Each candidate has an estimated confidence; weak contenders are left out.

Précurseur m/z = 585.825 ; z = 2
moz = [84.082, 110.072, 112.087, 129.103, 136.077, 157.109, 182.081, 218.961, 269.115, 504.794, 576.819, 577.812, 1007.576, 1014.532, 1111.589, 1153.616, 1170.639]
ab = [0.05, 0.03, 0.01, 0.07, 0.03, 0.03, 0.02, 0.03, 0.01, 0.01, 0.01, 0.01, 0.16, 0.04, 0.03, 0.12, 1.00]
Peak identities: y1 at 182.081; y2 at 269.115; y9 at 1014.532; parent-H2O 2+ at 576.819; parent at 1170.639; imm K-NH3 at 84.082; imm R-NH3 at 112.087; imm Y at 136.077
Hits:
  RSFKRVGASY (confidence 0.90)
Molecular formula: C52H83N17O14; Backbone bonds with an ion: 3 of 9; Precursor neutral mass: 1169.635 Da; Order taken from the database: S2-A8

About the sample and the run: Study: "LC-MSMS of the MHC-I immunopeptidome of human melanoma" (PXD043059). Species of origin: Homo sapiens. No protease was added before measurement. Spectra were acquired on orbitrap.